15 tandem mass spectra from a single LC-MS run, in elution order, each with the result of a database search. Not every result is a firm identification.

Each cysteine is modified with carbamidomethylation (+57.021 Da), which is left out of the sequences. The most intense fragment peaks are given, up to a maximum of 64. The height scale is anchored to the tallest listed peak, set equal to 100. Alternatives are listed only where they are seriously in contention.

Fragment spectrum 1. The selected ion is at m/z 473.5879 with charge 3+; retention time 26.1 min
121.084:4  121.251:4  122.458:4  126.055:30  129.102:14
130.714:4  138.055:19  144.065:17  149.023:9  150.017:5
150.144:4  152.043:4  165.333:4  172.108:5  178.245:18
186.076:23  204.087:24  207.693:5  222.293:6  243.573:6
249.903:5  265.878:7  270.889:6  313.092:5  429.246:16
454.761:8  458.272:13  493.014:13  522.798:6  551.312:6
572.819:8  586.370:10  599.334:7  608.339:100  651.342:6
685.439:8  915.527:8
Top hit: ATQTEVKPSVR plus O-linked sugar of composition HexNAc1 (+203.079 Da), site not determined - 0.90
Annotation: ox HexNAc fragment 138.055, ox HexNAc fragment 144.065, y3-H2O^2+ 172.108, ox HexNAc-H2O 186.076, ox HexNAc 204.087, y4 458.272, y10^2+ 572.819, y5 586.370, Y0^2+ 608.339, y6 685.439, y8 915.527

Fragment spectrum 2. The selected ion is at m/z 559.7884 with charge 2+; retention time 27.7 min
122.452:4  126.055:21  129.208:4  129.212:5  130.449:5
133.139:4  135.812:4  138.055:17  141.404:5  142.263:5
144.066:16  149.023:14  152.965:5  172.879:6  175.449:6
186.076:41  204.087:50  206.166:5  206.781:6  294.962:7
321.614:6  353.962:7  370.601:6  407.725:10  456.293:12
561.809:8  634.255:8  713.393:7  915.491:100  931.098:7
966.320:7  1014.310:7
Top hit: TTQEPLAR with O-linked sugar of composition HexNAc1 (+203.079 Da); the site is not settled - 0.90
Annotation: ox HexNAc fragment 138.055, ox HexNAc fragment 144.066, ox HexNAc-H2O 186.076, ox HexNAc 204.087, y7^2+ 407.725, y4 456.293, y6 713.393, Y0 915.491

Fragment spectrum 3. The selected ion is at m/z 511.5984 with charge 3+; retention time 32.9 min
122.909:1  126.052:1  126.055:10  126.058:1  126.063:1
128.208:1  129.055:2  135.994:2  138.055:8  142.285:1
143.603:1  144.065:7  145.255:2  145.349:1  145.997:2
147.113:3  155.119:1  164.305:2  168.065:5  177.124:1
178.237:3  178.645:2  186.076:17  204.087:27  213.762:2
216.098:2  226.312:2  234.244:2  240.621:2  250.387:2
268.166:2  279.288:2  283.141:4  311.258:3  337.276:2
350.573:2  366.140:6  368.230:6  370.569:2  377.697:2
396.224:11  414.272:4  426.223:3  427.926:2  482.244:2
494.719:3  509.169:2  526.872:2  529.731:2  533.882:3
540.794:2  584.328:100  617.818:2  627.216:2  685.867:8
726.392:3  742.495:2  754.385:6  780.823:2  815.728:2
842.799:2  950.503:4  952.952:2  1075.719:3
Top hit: no confident match

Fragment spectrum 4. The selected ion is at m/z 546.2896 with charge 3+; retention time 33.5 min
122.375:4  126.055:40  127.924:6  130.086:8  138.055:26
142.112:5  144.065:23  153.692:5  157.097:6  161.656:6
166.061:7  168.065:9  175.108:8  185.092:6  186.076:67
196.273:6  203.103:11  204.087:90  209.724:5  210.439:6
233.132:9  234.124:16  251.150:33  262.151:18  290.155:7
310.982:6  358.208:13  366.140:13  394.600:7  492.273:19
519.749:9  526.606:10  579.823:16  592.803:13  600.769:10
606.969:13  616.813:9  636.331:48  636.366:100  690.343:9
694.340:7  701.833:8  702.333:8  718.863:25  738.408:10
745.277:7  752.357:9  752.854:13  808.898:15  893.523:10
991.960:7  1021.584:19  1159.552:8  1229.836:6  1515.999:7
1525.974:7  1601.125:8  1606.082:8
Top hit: IHQAIT(O-HexNAc1Hex1)LHPNK - 0.90
Mods: O-linked sugar of composition HexNAc1Hex1 on T6
Bonds covered: 4 of 10
Annotation: y1-NH3 130.086, ox HexNAc fragment 138.055, ox HexNAc fragment 144.065, ox HexNAc-2H2O 168.065, ox HexNAc-H2O 186.076, ox HexNAc 204.087, b2 251.150, y3 358.208, ox HexHexNAc 366.140, Y1^3+ 492.273, y10^2+ 579.823, Y0^2+ 636.366, y8 893.523, y9 1021.584

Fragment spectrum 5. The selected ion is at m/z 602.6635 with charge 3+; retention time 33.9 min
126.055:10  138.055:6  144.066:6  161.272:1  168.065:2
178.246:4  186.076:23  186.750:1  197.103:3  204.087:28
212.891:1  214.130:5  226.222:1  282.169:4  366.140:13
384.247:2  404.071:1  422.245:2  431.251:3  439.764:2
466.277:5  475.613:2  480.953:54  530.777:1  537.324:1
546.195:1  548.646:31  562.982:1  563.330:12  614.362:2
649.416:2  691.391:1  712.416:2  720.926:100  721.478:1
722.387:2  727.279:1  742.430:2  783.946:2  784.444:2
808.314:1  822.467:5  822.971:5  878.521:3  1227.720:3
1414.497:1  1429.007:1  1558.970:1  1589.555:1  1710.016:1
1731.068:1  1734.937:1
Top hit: GRPPKLT(O-HexNAc1Hex1)QPPPPR - 0.90
Mods: O-linked sugar of composition HexNAc1Hex1 on T7
Bonds covered: 5 of 12
Annotation: ox HexNAc fragment 138.055, ox HexNAc fragment 144.066, ox HexNAc-2H2O 168.065, ox HexNAc-H2O 186.076, b2-NH3 197.103, ox HexNAc 204.087, b2 214.130, y5^2+ 282.169, ox HexHexNAc 366.140, b8-NH3^2+ 431.251, b8^2+ 439.764, y4 466.277, Y0^3+ 480.953, Y1^3+ 548.646, y5 563.330, y11^2+ 614.362, b6 649.416, y6 691.391, Y0^2+ 720.926, Y1^2+ 822.467, Y1^2+ M+1 822.971, b8 878.521, y11 1227.720

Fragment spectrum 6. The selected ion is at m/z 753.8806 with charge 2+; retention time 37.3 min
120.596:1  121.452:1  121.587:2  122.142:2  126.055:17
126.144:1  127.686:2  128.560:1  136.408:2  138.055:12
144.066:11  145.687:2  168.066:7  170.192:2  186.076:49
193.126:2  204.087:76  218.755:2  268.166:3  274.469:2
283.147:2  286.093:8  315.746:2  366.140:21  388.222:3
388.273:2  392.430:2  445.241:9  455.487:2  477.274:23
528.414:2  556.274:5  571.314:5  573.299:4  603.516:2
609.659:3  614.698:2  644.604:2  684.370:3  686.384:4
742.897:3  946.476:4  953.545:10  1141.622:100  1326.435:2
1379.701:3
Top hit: STPAVIQGPSGK plus O-linked sugar of composition HexNAc1Hex1 (+365.132 Da), site not determined - 0.90
Annotation: ox HexNAc fragment 138.055, ox HexNAc fragment 144.066, ox HexNAc-2H2O 168.066, ox HexNAc-H2O 186.076, ox HexNAc 204.087, internal PAV 268.166, ox HexHexNAc 366.140, y4 388.222, y5 445.241, y10^2+ 477.274, y6-NH3 556.274, Y0^2+ 571.314, y6 573.299, y7 686.384, y10 953.545, Y0 1141.622

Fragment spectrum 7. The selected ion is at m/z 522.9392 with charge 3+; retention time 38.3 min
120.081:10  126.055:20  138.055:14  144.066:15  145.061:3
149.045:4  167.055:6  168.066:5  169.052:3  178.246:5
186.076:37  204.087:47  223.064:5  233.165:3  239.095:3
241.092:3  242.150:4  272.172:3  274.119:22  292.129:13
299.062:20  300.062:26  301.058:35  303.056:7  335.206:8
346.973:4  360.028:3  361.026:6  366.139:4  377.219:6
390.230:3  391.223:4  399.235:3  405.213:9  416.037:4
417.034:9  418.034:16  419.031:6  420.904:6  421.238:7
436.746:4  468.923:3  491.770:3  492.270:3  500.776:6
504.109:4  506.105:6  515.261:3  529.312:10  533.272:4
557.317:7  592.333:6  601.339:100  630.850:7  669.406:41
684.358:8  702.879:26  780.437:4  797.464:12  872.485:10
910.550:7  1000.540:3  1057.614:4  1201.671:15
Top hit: GSFLQPTAKPR plus O-linked sugar of composition HexNAc1Hex1 (+365.132 Da), site not determined - 0.90
Annotation: imm. F 120.081, ox HexNAc fragment 138.055, ox HexNAc fragment 144.066, b2 145.061, ox HexNAc-2H2O 168.066, ox HexNAc-H2O 186.076, ox HexNAc 204.087, internal LQ 242.150, y2 272.172, b3-H2O 274.119, b3 292.129, y6^2+ 335.206, ox HexHexNAc 366.139, a4 377.219, y7-H2O^2+ 390.230, y7^2+ 399.235, b4 405.213, Y1^3+ 468.923, b5-H2O 515.261, y9^2+ 529.312, b5 533.272, Y0^2+ 601.339, y6 669.406, Y1^2+ 702.879, y7-NH3 780.437, y7 797.464, y8 910.550, y9 1057.614, Y0 1201.671

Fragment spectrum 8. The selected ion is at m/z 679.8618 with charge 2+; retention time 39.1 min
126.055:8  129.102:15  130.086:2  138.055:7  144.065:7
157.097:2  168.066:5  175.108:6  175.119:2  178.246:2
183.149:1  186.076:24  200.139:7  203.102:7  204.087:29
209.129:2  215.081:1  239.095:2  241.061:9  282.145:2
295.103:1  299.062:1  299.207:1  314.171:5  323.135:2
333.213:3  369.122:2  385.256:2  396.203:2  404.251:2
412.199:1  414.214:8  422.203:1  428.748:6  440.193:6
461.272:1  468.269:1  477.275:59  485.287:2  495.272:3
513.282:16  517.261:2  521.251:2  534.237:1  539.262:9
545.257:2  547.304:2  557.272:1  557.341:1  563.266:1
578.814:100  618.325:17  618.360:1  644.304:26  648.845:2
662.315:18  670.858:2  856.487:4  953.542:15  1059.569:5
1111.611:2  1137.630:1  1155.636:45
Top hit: TTPPTTATPIR with O-linked sugar of composition HexNAc1 (+203.079 Da); the site is not settled - 0.90
Annotation: ox HexNAc fragment 138.055, ox HexNAc fragment 144.065, ox HexNAc-2H2O 168.066, a2 175.108, y1 175.119, ox HexNAc-H2O 186.076, b2 203.102, ox HexNAc 204.087, b3-H2O 282.145, y3 385.256, y8^2+ 428.748, y9-H2O^2+ 468.269, y9^2+ 477.275, y5 557.341, y8 856.487, y9 953.542, Y0 1155.636

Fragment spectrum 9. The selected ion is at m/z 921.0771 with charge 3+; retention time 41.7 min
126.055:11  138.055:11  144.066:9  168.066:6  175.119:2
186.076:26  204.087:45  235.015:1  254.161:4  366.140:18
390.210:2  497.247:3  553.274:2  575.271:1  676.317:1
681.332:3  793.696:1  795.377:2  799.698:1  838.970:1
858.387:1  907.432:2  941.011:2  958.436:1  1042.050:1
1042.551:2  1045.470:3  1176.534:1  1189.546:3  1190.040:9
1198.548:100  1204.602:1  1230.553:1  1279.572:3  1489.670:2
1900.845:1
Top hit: RPGGEPSPEGTTGQSYNQYSQR and O-linked sugar of composition HexNAc1Hex1 (+365.132 Da), position not fixed by the fragments - 0.90
Annotation: ox HexNAc fragment 138.055, ox HexNAc fragment 144.066, ox HexNAc-2H2O 168.066, y1 175.119, ox HexNAc-H2O 186.076, ox HexNAc 204.087, b2 254.161, ox HexHexNAc 366.140, y3 390.210, b5 497.247, y4 553.274, b14^2+ 676.317, b7 681.332, y6 795.377, b17^2+ 858.387, b9 907.432, y7 958.436, y8 1045.470, Y0^2+ 1198.548, y10 1230.553, y13 1489.670

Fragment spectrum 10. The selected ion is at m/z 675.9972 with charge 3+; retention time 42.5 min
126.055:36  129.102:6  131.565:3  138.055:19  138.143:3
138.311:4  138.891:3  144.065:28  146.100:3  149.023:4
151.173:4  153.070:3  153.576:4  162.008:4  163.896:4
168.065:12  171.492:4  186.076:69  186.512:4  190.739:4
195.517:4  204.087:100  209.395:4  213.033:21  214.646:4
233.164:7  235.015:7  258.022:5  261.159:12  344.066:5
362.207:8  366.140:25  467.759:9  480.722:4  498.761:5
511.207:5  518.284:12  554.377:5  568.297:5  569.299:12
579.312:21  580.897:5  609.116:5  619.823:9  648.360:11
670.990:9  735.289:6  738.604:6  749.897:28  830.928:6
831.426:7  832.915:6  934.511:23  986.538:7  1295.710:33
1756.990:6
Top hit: unassigned

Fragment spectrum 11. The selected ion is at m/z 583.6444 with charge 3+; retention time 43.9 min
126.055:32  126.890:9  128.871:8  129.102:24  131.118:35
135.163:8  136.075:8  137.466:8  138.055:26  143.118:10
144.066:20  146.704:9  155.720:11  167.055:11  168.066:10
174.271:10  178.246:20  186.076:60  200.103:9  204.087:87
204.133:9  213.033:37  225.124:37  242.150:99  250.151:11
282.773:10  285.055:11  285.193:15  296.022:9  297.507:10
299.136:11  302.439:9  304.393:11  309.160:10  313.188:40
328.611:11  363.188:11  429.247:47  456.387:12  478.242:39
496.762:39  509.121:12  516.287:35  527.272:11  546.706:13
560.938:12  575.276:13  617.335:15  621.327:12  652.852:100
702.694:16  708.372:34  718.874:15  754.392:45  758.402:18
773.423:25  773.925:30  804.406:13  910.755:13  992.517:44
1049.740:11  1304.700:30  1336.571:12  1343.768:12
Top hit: LQAAGLPHT(O-HexNAc1)EVPQGK - 0.90
Mods: O-linked sugar of composition HexNAc1 on T9
Bonds covered: 6 of 14
Annotation: y1-H2O 129.102, ox HexNAc fragment 138.055, ox HexNAc fragment 144.066, ox HexNAc-2H2O 168.066, ox HexNAc-H2O 186.076, internal QA 200.103, ox HexNAc 204.087, y2 204.133, b2-NH3 225.124, b2 242.150, a3 285.193, b3 313.188, y4 429.247, y9^2+ 496.762, y12^2+ 617.335, y13^2+ 652.852, y14-NH3^2+ 708.372, y7 758.402, Y0^2+ 773.423, Y0^2+ M+1 773.925, y9 992.517, y13 1304.700

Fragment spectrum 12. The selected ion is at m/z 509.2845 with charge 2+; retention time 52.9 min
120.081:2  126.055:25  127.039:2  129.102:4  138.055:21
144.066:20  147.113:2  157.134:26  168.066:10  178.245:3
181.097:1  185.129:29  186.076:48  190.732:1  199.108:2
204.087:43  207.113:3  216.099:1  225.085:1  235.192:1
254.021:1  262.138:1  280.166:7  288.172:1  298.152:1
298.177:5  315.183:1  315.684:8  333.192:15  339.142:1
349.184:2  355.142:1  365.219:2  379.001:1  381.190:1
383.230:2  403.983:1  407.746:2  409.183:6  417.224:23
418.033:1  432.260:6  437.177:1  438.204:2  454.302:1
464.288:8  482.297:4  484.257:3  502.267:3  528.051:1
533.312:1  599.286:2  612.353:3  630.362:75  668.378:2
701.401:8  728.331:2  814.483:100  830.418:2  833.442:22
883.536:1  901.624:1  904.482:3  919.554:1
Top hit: IAPT(O-HexNAc1)VWK - 0.90
Mods: O-linked sugar of composition HexNAc1 on T4
Bonds covered: 6 of 6
Annotation: y1-H2O 129.102, ox HexNAc fragment 138.055, ox HexNAc fragment 144.066, y1 147.113, a2 157.134, ox HexNAc-2H2O 168.066, internal PT-H2O 181.097, b2 185.129, ox HexNAc-H2O 186.076, internal PT 199.108, ox HexNAc 204.087, internal PTV-H2O 280.166, internal PTV 298.177, y2-H2O 315.183, y5^2+ 315.684, y2 333.192, b4-H2O 365.219, b4 383.230, Y0^2+ 407.746, y3 432.260, a5 454.302, b5-H2O 464.288, b5 482.297, internal PTVW 484.257, y4 533.312, y5-H2O 612.353, y5 630.362, b6 668.378, y6 701.401, Y0 814.483

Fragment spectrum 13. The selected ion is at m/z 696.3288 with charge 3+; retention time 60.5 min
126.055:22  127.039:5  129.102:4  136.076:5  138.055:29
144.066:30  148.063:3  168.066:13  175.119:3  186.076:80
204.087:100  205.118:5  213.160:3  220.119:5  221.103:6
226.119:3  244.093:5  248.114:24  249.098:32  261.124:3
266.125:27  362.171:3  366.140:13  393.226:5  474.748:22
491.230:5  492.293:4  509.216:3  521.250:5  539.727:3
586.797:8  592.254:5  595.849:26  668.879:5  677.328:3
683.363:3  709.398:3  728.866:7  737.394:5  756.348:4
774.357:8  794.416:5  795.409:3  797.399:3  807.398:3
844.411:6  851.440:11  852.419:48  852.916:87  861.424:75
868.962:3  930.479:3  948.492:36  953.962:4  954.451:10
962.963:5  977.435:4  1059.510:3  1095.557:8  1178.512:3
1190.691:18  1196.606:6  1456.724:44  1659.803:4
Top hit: QHPYTFPGGSGTVFAR plus O-linked sugar of composition HexNAc1Hex1 (+365.132 Da), site not determined - 0.90
Annotation: imm. Y 136.076, ox HexNAc fragment 138.055, ox HexNAc fragment 144.066, ox HexNAc-2H2O 168.066, y1 175.119, ox HexNAc-H2O 186.076, ox HexNAc 204.087, b2-H2O 248.114, b2-NH3 249.098, internal PY 261.124, b2 266.125, internal PYT 362.171, ox HexHexNAc 366.140, y3 393.226, y10^2+ 474.748, y4 492.293, b4-NH3 509.216, y14^2+ 728.866, y7 737.394, b6-H2O 756.348, b6 774.357, y8 794.416, y15^2+ 797.399, y9 851.440, Y0^2+ 861.424, y10-H2O 930.479, y10 948.492, Y1^2+ 962.963, y11 1095.557, y12 1196.606, y14 1456.724

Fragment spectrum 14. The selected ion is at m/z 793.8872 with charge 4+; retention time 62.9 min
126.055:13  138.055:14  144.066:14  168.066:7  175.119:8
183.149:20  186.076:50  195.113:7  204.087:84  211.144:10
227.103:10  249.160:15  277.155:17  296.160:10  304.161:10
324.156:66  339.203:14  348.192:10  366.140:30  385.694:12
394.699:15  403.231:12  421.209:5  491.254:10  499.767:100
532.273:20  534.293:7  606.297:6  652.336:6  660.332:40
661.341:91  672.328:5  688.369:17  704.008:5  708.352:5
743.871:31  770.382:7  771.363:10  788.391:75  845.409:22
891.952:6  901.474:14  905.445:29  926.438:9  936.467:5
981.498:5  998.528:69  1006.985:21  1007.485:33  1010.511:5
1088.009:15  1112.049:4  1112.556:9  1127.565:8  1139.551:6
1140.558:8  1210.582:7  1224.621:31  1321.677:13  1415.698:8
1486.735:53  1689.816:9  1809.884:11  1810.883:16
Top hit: LYAPT(O-HexNAc1Hex1)HKEAEFQAPPEPIQQEVER - 0.90
Mods: O-linked sugar of composition HexNAc1Hex1 on T5
Bonds covered: 14 of 23
Annotation: ox HexNAc fragment 138.055, ox HexNAc fragment 144.066, ox HexNAc-2H2O 168.066, y1 175.119, internal PI-CO 183.149, ox HexNAc-H2O 186.076, internal PP 195.113, ox HexNAc 204.087, internal PI 211.144, internal PE 227.103, a2 249.160, b2 277.155, y2 304.161, internal PPE 324.156, internal PIQ 339.203, b3 348.192, ox HexHexNAc 366.140, y6-H2O^2+ 385.694, y6^2+ 394.699, y3 403.231, internal PPEP 421.209, y8-NH3^2+ 491.254, y8^2+ 499.767, y4 532.273, internal PPEPI 534.293, y11-H2O^2+ 652.336, y5 660.332, y11^2+ 661.341, b12^2+ 708.352, b13^2+ 743.871, y6-H2O 770.382, y6-NH3 771.363, y6 788.391, y7 901.474, b16^2+ 905.445, Y0^3+ 936.467, y8-NH3 981.498, y8 998.528, b18^2+ 1010.511, y9 1127.565, y10 1224.621, y11 1321.677, b12 1415.698, b13 1486.735, b16 1809.884, b16 M+1 1810.883

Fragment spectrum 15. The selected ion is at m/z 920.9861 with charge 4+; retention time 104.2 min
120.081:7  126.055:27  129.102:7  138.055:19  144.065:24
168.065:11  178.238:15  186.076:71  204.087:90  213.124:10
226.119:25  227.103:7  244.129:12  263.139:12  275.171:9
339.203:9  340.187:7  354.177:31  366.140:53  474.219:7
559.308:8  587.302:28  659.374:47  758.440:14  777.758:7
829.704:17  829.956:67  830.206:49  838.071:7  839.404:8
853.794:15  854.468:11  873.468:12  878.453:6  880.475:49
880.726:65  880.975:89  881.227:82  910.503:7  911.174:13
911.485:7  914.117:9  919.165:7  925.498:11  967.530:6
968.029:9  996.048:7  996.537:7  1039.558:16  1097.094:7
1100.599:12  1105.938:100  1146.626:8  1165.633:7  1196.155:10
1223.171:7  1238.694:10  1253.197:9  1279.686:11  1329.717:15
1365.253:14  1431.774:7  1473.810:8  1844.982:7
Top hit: KTDELPQLVTLPHPNLHGPEILDVPSTVQK with O-linked sugar of composition HexNAc1Hex1 (+365.132 Da) (unlocalised) - 0.90
Annotation: y1-H2O 129.102, ox HexNAc fragment 138.055, ox HexNAc fragment 144.065, ox HexNAc-2H2O 168.065, ox HexNAc-H2O 186.076, ox HexNAc 204.087, b2-NH3 213.124, internal PQ 226.119, internal PE 227.103, y2 275.171, internal LPQ 339.203, internal ELP 340.187, ox HexHexNAc 366.140, b4 474.219, a5 559.308, b5 587.302, y6 659.374, y7 758.440, Y0^4+ 829.704, Y0^4+ M+1 829.956, Y0^4+ M+2 830.206, y8 873.468, Y1^4+ 880.475, Y1^4+ M+1 880.726, Y1^4+ M+2 880.975, Y1^4+ M+3 881.227, y25^3+ 910.503, b8 925.498, b17^2+ 967.530, b17^2+ M+1 968.029, b18^2+ 996.048, y19^2+ 1039.558, Y0^3+ 1105.938, y21^2+ 1146.626, b21^2+ 1165.633, y22^2+ 1196.155, b11 1238.694, b23^2+ 1279.686, y25^2+ 1365.253

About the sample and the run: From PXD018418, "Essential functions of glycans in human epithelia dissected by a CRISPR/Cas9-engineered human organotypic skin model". The analysed material came from Homo sapiens. Human N/TERT-1 keratinocytes, used to build CRISPR/Cas9-engineered organotypic skin tissues, were profiled for O-GalNAc glycoproteome. Digests were desialylated, enriched by Jacalin lectin weak affinity chromatography and fractionated at high pH before ETD/HCD analysis. The sample: run type: fraction series; strain: N/TERT-1 keratinocytes; material: cells; medium: Keratinocyte Serum-free Medium; extract: Jacalin LWAC O-GalNAc glycopeptide enrichment after neuraminidase; fraction: high pH fraction 4. The protease used was trypsin. Instrument: Orbitrap Fusion Lumos.